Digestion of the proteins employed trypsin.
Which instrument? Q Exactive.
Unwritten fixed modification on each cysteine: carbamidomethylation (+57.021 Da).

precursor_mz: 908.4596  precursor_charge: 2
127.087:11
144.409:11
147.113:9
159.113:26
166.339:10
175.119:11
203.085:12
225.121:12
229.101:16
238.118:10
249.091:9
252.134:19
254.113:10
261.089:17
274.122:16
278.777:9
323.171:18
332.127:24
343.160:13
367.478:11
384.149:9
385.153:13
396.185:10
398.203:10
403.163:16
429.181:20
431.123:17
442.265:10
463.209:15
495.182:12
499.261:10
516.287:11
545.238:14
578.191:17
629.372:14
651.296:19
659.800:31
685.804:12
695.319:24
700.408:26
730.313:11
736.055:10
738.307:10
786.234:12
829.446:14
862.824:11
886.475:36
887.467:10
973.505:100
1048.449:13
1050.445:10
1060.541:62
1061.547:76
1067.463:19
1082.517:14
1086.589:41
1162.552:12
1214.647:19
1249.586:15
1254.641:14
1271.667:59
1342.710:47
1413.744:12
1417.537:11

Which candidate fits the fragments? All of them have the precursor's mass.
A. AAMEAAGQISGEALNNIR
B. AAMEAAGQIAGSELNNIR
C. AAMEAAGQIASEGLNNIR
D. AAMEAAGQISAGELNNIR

A, that is, AAMEAAGQISGEALNNIR. Compare the matched b and y ions: 16 for A, 13 for B, 13 for C and 14 for D.

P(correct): 90%
Fragment annotation: 175.119 = y1 | 274.122 = b3 | 332.127 = AME internal | 385.153 = b4-H2O | 403.163 = b4 | 499.261 = y4-NH3 | 516.287 = y4 | 545.238 = b6 | 629.372 = y5 | 700.408 = y6 | 730.313 = b8 | 829.446 = y7 | 886.475 = y8 | 973.505 = y9 | 1086.589 = y10 | 1214.647 = y11 | 1254.641 = y12-NH3 | 1271.667 = y12 | 1342.710 = y13 | 1413.744 = y14